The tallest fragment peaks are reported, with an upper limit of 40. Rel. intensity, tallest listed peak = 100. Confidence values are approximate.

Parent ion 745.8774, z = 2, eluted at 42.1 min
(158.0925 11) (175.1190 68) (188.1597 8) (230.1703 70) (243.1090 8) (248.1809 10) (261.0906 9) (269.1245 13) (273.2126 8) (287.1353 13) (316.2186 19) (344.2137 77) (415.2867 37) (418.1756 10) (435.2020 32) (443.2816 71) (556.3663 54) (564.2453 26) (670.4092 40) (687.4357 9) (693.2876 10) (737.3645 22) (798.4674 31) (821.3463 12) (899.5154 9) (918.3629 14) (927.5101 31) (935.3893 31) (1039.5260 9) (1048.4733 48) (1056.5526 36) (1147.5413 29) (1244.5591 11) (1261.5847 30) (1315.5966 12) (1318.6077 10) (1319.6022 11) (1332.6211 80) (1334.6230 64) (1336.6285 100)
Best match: [TMT6plex]-NVLNQEEMER (99%)
Calculated monoisotopic mass: 1489.7398 Da
Share of listed intensity explained: 69%
Backbone bonds with an ion: 8 of 9
Ions assigned:
(158.0925 11)[y1-17] (175.1190 68)[y1] (188.1597 8)[?] (230.1703 70)[tag ion] (243.1090 8)[NQ internal] (248.1809 10)[?] (261.0906 9)[EM internal] (269.1245 13)[?] (273.2126 8)[?] (287.1353 13)[y2-17] (316.2186 19)[a1] (344.2137 77)[b1] (415.2867 37)[a2] (418.1756 10)[y3-17] (435.2020 32)[y3] (443.2816 71)[b2] (556.3663 54)[b3] (564.2453 26)[y4] (670.4092 40)[b4] (687.4357 9)[?] (693.2876 10)[y5] (737.3645 22)[precursor-17^2+] (798.4674 31)[b5] (821.3463 12)[y6] (899.5154 9)[a6] (918.3629 14)[y7-17] (927.5101 31)[b6] (935.3893 31)[y7] (1039.5260 9)[b7-17] (1048.4733 48)[y8] (1056.5526 36)[b7] (1147.5413 29)[y9] (1244.5591 11)[?] (1261.5847 30)[?] (1315.5966 12)[?] (1318.6077 10)[?] (1319.6022 11)[?] (1332.6211 80)[?] (1334.6230 64)[?] (1336.6285 100)[?]

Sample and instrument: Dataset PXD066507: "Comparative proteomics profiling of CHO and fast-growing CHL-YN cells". The material is from Cricetulus griseus. Recorded for this sample: tmt channels: CHO-K1-IgG cells, CHL-YN-IgG cells, lung tissue (triplicates); fraction: 12. The peptides come from proteins digested with trypsin. How were the spectra acquired? On Orbitrap Fusion Lumos, using HCD.